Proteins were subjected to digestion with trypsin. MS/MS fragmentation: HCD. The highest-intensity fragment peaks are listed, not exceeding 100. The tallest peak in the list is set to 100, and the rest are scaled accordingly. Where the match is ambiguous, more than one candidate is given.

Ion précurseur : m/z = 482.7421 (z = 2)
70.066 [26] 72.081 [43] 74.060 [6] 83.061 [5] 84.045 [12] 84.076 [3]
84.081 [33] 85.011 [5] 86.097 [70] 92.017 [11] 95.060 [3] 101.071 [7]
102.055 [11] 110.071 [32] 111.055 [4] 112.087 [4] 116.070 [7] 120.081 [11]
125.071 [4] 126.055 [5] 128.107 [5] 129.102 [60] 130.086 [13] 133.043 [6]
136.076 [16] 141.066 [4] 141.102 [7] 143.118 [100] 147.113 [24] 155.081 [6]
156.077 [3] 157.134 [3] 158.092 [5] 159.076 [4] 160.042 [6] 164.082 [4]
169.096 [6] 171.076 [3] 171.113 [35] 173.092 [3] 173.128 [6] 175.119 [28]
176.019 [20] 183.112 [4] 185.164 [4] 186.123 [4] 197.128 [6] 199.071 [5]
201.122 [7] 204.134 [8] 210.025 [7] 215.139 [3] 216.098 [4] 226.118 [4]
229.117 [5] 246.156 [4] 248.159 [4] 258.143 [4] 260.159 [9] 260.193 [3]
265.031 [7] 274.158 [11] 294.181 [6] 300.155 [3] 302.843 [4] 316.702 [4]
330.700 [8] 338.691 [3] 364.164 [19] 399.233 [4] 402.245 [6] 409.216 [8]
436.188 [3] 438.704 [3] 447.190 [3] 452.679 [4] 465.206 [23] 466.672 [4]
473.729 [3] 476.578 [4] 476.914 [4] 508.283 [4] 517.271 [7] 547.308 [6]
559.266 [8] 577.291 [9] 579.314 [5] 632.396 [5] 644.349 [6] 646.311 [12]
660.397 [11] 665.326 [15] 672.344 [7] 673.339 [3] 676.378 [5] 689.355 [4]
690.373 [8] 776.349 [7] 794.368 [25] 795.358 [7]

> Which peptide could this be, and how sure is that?
AVESLTC[Carbamidomethyl]GK
Estimated probability: 0.99

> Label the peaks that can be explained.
{"147.113": "y_1", "204.134": "y_2", "364.164": "y_3", "665.326": "y_6", "794.368": "y_7", "171.113": "b_2", "300.155": "b_3", "129.102": "y_1-H2O", "130.086": "y_1-NH3", "186.123": "y_2-H2O", "143.118": "a_2", "72.081": "Imm-V", "74.060": "Imm-T", "84.045": "Imm-E-H2O", "84.081": "Imm-K-NH3", "86.097": "Imm-L/I", "102.055": "Imm-E", "133.043": "Imm-C(cam)"}

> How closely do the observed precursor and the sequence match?
From the calculated m/z, 482.7420, an error of +0.1 ppm follows.

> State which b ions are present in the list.
b2 and b3.